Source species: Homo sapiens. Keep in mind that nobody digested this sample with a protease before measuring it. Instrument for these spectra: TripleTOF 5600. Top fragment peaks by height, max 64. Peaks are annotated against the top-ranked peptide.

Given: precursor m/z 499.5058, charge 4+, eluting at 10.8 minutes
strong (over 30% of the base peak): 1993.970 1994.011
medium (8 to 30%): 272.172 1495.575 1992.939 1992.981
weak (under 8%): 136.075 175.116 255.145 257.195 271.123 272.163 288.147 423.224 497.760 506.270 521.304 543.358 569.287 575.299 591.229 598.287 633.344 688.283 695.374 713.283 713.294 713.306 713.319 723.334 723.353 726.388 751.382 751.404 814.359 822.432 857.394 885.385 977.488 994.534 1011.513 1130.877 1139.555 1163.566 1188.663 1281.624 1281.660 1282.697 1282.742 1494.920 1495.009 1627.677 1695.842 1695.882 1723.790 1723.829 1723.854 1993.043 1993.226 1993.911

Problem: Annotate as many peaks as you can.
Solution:
immonium Y	136.075
y1	175.116
y2-NH3	255.145
b2-NH3	271.123
y2	272.172
b2	288.147
a3	423.224
y9-NH3++	497.760
y9++	506.270
b15+++	575.299
b4	598.287
y12-NH3++	633.344
b5	713.306
y7-NH3	751.382
b6	814.359
a7	857.394
b7	885.385
y9-NH3	994.534
y9	1011.513
y12	1282.697
a15	1695.842
b15	1723.829

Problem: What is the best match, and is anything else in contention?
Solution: MRYFDTAVSRPGRGEPR (high)

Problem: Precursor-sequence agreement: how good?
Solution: From the calculated m/z, 499.5049, an error of +1.8 ppm follows.